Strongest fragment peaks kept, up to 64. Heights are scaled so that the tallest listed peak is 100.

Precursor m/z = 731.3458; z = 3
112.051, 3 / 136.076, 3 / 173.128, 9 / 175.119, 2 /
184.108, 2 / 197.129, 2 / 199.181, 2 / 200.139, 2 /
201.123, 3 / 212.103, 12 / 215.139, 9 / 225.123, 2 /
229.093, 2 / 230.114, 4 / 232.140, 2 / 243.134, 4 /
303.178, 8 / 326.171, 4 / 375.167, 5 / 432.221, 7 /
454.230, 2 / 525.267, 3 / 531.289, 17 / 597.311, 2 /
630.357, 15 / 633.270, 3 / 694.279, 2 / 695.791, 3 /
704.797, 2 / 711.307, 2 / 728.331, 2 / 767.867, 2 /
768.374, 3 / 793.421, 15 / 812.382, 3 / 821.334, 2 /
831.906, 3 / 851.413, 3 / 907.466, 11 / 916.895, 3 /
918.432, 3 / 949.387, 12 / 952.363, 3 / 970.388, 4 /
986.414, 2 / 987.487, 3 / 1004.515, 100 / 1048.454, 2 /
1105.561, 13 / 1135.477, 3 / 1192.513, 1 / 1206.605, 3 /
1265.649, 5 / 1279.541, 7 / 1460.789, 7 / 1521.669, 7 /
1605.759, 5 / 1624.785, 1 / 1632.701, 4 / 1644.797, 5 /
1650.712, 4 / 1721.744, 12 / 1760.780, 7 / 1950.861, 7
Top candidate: SLNNNNAEETTPNYVVEQR (prob. 99%)
PTMs: none
Chemical formula: C90H142N28O36
Monoisotopic mass: 2191.0142 Da
Cleavages seen: 13 of 18
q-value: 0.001
Measured neutral mass: 2191.016 Da
Stretches of unproven order: S1-L2
Assignments: 136.076 -> immonium Y | 173.128 -> a2 | 175.119 -> y1 | 184.108 -> int. PN-28 | 201.123 -> b2 | 212.103 -> int. PN | 229.093 -> int. NN | 303.178 -> y2 | 375.167 -> int. PNY | 432.221 -> y3 | 454.230 -> y7^2 | 531.289 -> y4 | 630.357 -> y5 | 711.307 -> b7-17 | 728.331 -> b7 | 768.374 -> y13^2 | 793.421 -> y6 | 907.466 -> y7 | 986.414 -> b9 | 987.487 -> y8-17 | 1004.515 -> y8 | 1105.561 -> y9 | 1206.605 -> y10

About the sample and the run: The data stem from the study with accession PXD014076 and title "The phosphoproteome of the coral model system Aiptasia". Biological source: Exaiptasia diaphana. Sample details: material: whole anemones; extract: TiO2 phosphopeptide enrichment after high pH fractionation. Protein cleavage by trypsin. These are deconvoluted peaks, so an ion of higher charge, the precursor included, can appear at its 1+ m/z.